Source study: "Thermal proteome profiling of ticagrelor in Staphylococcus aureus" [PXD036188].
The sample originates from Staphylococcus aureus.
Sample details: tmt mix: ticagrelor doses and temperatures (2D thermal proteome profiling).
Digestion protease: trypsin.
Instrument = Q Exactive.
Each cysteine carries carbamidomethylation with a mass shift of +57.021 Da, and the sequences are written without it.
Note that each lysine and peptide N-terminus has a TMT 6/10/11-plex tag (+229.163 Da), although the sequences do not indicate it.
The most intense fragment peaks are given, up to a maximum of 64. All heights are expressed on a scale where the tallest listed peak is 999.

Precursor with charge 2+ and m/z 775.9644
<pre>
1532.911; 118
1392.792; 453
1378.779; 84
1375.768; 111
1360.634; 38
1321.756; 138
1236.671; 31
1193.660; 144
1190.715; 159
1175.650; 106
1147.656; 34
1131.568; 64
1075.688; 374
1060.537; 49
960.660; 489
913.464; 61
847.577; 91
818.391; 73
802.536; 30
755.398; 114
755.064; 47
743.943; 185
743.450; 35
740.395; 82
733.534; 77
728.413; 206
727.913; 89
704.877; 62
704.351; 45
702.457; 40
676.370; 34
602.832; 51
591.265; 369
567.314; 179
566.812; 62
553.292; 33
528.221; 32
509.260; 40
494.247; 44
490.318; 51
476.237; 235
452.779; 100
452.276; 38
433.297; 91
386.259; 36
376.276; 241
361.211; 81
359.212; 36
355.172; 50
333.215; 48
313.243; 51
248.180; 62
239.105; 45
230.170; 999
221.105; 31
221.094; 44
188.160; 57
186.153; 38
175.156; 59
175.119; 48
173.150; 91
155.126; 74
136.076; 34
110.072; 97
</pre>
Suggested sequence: MDDLNKK (very strong, 99%)
PTMs: only the fixed ones
Error: +2.3 ppm
Matched intensity: 47%
Backbone bonds with an ion: 6 of 6
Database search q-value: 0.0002
Neutral mass: 1549.914 Da
Ions assigned: [(230.170, "intact tag"), (960.660, "y4"), (1075.688, "y5"), (591.265, "b3"), (376.276, "y1"), (476.237, "b2"), (1190.715, "y6"), (1175.650, "b6"), (847.577, "y3"), (361.211, "b1"), (733.534, "y2"), (818.391, "b5"), (333.215, "a1"), (704.351, "b4"), (1147.656, "a6")]